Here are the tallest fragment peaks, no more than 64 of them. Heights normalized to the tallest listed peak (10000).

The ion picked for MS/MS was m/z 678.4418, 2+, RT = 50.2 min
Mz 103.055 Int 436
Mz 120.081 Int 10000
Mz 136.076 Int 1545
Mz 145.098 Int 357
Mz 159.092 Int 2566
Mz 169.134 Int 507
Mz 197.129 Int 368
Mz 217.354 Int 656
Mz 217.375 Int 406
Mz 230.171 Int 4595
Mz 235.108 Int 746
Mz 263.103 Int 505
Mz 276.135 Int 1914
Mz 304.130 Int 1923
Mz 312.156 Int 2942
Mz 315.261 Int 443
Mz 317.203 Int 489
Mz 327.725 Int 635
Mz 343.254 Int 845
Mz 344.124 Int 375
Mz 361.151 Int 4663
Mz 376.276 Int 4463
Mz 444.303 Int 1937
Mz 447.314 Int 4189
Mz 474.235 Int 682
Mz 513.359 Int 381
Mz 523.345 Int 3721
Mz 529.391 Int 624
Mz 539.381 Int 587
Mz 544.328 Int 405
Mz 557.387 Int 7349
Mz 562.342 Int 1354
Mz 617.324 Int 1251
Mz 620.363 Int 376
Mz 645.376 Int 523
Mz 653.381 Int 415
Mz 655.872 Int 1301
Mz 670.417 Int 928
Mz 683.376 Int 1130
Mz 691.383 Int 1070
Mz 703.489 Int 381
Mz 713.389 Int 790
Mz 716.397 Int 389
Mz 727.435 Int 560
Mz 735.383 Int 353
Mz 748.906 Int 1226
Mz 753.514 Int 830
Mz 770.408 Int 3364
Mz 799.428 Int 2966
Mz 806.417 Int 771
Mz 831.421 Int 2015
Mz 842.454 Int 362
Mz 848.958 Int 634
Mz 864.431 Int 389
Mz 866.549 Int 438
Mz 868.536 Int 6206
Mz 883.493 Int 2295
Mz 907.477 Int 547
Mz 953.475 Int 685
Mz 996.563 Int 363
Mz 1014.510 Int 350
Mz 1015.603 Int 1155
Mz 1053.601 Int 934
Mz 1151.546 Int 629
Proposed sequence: [+229.1629]-FLYIITK[+229.1629] (confidence 65%); else [+229.1629]-FLYLLTK[+229.1629] (confidence 25%)
These differ only by I and L, which have the same mass.
Matched peaks for the leading candidate:
120.081	immonium F
136.076	immonium Y
230.171	intact tag
376.276	y1
653.381	b3
703.489	y4
866.549	y5

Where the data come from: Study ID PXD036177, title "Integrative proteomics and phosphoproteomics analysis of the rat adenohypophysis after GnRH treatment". The specimen is from Rattus norvegicus. Protease: trypsin. Note that the data were acquired on Q Exactive HF with HCD fragmentation.